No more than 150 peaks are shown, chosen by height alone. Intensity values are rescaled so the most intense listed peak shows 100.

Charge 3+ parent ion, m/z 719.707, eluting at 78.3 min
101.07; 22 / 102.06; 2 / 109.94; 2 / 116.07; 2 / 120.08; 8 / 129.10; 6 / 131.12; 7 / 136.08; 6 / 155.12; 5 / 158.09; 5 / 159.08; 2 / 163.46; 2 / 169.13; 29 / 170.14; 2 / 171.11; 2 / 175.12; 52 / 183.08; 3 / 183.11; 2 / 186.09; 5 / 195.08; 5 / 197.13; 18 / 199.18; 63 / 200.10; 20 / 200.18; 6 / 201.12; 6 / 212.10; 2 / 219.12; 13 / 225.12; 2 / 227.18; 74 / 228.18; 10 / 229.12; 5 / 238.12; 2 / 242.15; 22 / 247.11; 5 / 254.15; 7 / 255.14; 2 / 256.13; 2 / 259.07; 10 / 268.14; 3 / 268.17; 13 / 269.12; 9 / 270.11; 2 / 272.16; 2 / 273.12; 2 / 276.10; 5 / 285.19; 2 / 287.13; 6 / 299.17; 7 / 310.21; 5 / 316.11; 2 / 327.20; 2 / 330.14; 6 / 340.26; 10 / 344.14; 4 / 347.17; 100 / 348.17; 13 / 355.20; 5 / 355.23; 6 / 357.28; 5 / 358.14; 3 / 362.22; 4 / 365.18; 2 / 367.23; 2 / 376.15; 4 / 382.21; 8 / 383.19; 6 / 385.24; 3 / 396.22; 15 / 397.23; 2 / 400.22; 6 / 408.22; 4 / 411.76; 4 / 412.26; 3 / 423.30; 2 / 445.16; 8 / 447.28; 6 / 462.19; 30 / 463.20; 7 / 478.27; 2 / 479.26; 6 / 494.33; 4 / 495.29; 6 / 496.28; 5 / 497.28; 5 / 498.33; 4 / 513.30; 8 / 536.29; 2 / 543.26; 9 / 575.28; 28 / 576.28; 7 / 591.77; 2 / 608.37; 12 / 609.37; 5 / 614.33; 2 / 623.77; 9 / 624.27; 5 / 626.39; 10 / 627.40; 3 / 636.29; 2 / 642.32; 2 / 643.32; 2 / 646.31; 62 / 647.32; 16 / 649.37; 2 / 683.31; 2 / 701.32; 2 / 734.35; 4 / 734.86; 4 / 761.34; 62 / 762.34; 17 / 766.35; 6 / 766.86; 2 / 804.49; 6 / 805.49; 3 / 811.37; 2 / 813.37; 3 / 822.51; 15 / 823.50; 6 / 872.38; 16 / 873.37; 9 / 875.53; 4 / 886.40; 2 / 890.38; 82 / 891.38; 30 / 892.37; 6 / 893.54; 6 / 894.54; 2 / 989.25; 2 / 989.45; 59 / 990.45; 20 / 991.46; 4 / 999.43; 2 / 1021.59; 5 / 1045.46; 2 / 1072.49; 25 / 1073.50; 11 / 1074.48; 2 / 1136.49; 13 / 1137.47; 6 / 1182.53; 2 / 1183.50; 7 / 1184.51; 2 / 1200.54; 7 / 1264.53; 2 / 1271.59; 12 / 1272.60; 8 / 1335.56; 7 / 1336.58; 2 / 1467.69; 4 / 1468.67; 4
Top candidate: ILLQGTPVAQM[+15.9949]VEDAIDGDR
Estimated confidence: 90%
Modifications: oxidation on M11
Chemical formula: C91H153N25O33S
Intensity explained: 80%
Bond coverage: 14 of 19
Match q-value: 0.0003
Observed mass: 2156.099 Da
Peaks accounted for:
175.12  y1
347.17  y3
462.19  y4
575.28  y5
646.31  y6
761.34  y7
890.38  y8
989.45  y9
1136.49  y10
227.18  b2
340.26  b3
626.39  b6
822.51  b8
893.54  b9
158.09  y1-NH3
273.12  y2-NH3
330.14  y3-NH3
445.16  y4-NH3
872.38  y8-H2O
1072.49  y10-CH4SO
623.77  y11-H2O 2+
1271.59  y12-CH4SO
608.37  b6-H2O
804.49  b8-H2O
875.53  b9-H2O
199.18  a2
159.08  int(GT)
169.13  int(PV-CO)
171.11  int(VA)
186.09  int(QG)
197.13  int(PV)
200.10  int(AQ)
201.12  int(VE-CO)
219.12  int(M[+15.9949]V-CO)
229.12  int(VE)
238.12  int(GTP-H2O)
242.15  int(LQ)
247.11  int(M[+15.9949]V)
256.13  int(GTP)
268.17  int(PVA)
269.12  int(QGT-H2O)
276.10  int(QM[+15.9949])
287.13  int(QGT)
299.17  int(LQG)
316.11  int(EDA)
344.14  int(VED)
355.20  int(GTPV)
355.23  int(LLQ)
358.14  int(M[+15.9949]VE-H2O)
376.15  int(M[+15.9949]VE)
396.22  int(PVAQ)
400.22  int(LQGT)
412.26  int(LLQG)
543.26  int(PVAQM[+15.9949])
642.32  int(PVAQM[+15.9949]V)
101.07  imm(Q)
102.06  imm(E)
170.14  int(PV-CO) iso1
200.18  a2 iso1
228.18  b2 iso1
348.17  y3 iso1
397.23  int(PVAQ) iso1
463.20  y4 iso1
576.28  y5 iso1
609.37  b6-H2O iso1
624.27  y11-H2O 2+ iso1
647.32  y6 iso1
762.34  y7 iso1
805.49  b8-H2O iso1
891.38  y8 iso1
894.54  b9 iso1
990.45  y9 iso1
991.46  y9 iso2
1073.50  y10-CH4SO iso1
1272.60  y12-CH4SO iso1

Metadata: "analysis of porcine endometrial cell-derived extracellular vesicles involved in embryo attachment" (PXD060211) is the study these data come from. The origin of the sample is Sus scrofa domesticus. The study asks how hormone treatment of primary porcine endometrial cells changes the protein cargo of their secreted extracellular vesicles and their effect on embryo attachment. Vesicles from untreated cells and from cells treated with diestrus-like estradiol plus progesterone were compared by proteomics, with three biological replicates per group. Sample conditions: strain: primary endometrial cells; material: extracellular vesicles from cell culture medium; medium: DMEM without fetal bovine serum. Proteins were proteolysed with trypsin. Instrument: Q Exactive.